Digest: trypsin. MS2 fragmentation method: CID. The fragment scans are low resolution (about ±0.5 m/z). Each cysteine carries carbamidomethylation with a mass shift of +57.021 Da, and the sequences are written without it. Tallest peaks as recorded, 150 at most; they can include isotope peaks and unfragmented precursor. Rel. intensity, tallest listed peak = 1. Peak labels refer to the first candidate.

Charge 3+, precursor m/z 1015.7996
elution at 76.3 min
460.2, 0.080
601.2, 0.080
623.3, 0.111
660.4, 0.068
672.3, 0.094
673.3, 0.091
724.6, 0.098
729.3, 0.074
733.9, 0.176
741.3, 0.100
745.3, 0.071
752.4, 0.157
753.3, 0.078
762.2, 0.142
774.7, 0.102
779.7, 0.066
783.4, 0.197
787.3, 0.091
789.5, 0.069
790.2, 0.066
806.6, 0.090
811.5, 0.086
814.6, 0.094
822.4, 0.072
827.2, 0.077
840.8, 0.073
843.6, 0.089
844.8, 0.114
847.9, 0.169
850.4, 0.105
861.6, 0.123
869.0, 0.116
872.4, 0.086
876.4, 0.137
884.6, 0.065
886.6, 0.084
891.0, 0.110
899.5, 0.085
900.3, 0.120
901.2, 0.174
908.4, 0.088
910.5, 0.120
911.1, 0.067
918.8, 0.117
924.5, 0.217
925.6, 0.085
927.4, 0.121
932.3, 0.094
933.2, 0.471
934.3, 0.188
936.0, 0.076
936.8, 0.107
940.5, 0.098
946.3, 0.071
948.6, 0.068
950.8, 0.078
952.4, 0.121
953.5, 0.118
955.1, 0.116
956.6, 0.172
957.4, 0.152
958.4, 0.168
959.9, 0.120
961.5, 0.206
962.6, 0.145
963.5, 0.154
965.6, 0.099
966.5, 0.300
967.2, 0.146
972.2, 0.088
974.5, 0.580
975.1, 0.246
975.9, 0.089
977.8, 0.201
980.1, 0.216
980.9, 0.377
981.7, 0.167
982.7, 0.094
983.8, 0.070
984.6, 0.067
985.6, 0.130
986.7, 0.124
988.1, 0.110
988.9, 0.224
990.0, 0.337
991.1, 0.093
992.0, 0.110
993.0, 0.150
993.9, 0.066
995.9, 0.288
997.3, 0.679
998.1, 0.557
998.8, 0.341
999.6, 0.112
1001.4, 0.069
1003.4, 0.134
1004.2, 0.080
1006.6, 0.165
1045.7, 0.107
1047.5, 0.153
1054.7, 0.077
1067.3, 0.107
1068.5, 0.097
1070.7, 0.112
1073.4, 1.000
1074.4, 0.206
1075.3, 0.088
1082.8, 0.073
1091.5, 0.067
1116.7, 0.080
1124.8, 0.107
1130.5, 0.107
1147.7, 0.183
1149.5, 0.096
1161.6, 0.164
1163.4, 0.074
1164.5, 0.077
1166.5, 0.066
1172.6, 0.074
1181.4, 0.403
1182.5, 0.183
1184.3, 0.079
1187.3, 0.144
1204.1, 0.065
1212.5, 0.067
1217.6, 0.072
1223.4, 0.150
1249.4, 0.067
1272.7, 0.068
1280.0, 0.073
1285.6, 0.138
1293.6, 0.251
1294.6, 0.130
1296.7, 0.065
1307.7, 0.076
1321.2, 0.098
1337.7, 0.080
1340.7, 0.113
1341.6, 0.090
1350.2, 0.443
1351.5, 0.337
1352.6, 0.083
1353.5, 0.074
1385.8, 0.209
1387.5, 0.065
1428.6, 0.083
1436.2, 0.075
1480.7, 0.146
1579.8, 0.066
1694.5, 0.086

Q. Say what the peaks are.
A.
933.2  b16++
1350.2  b23++
1181.4  y10
980.9  b17-H2O++ or y25-H2O+++
990.0  b17++
1351.5  y12
1293.6  b22++
1385.8  b24++
783.4  b13++
1182.5  y10 isotope
1147.7  b20++
733.9  b12++
847.9  b14++
752.4  y6
1047.5  b18++
1480.7  y13
762.2  b6
876.4  b15++
952.4  y8
623.3  y5
1067.3  y9
872.4  b7-H2O
1352.6  y12 isotope
460.2  y4
753.3  y6 isotope
1436.2  b25++
1163.4  y10-H2O
745.3  b6-NH3
790.2  y14++
1579.8  y14

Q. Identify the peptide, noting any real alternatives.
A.
- SFHYLNQSSCIEVEGINDAEEYLATR, almost certain

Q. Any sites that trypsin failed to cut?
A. There are none.

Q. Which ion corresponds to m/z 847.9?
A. You are looking at b14++ at m/z 847.9, which corresponds to the first 14 residues (SFHYLNQSSCIEVE), charge 2+.

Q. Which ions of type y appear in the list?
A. y4, y5, y6, y8, y9, y10, y12, y13 and y14.